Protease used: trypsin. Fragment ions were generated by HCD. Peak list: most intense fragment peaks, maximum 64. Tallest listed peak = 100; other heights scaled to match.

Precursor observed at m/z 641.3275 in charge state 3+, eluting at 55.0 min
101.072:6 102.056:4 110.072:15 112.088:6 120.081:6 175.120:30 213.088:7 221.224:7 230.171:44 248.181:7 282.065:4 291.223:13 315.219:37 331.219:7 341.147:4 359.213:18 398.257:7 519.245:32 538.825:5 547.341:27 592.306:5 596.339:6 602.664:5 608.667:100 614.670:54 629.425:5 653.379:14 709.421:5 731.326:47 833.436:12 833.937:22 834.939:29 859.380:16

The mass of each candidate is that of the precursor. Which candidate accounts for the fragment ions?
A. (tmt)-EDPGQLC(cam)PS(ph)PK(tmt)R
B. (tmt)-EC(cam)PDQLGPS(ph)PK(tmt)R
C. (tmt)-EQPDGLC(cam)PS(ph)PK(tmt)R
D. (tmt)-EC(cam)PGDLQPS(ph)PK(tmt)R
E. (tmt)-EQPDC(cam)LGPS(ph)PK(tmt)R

B

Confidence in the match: 99%
Assignments: y_1 = 175.120, y_3 = 629.425, y_3(2+) = 315.219, b_1 = 359.213, b_2 = 519.245, b_4 = 731.326, b_5 = 859.380, y_5-H3PO4(2+) = 398.257, y_8-H3PO4(2+) = 547.341, y_10-H3PO4(2+) = 653.379, a_1 = 331.219, parent-H3PO4(3+) = 608.667, PD internal = 213.088, PDQ internal = 341.147, immonium Q = 101.072, immonium E = 102.056, immonium R-NH3 = 112.088, cleaved tag = 230.171